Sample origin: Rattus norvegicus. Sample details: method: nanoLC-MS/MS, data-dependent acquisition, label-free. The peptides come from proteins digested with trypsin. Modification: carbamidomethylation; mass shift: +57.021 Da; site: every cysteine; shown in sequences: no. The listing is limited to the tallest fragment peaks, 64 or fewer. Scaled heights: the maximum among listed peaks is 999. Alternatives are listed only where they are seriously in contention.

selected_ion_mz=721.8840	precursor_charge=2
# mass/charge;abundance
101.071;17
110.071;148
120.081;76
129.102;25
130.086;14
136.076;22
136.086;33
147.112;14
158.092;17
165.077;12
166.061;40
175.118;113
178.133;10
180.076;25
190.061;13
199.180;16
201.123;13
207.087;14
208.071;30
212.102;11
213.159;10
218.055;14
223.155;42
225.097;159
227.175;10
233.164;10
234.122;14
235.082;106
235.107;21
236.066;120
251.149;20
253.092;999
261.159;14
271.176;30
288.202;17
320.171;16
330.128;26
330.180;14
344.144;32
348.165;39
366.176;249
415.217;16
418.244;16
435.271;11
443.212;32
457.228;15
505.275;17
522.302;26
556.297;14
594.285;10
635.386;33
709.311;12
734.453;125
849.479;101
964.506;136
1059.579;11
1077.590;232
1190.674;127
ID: DHIIDDVISFIR
Assignment confidence: firm, 99%
Mods: none
Calculated mass: 1441.7565 Da
Precursor mass error: -2.1 ppm
Explained intensity: 87%
Bonds covered: 10 of 11
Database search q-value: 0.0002
Protein's organism: Rattus norvegicus
Measured neutral mass: 1441.753 Da
Order taken from the database: D1-H2
Peak annotations: [(175.12, "y1"), (288.20, "y2"), (435.27, "y3"), (522.30, "y4"), (635.39, "y5"), (734.45, "y6"), (849.48, "y7"), (964.51, "y8"), (1077.59, "y9"), (1190.67, "y10"), (253.09, "b2"), (366.18, "b3"), (594.29, "b5"), (709.31, "b6"), (158.09, "y1-NH3"), (271.18, "y2-NH3"), (418.24, "y3-NH3"), (505.28, "y4-NH3"), (1059.58, "y9-H2O"), (235.08, "b2-H2O"), (348.17, "b3-H2O"), (225.10, "a2"), (199.18, "internal II-CO"), (201.12, "internal IS"), (213.16, "internal VI"), (223.16, "internal HI-CO"), (227.18, "internal II"), (233.16, "internal FI-CO"), (235.11, "internal SF"), (251.15, "internal HI"), (261.16, "internal FI"), (330.13, "internal DDV"), (344.14, "internal IDD"), (415.22, "internal DVIS"), (443.21, "internal IDDV"), (457.23, "internal IIDD"), (110.07, "immonium H"), (120.08, "immonium F")]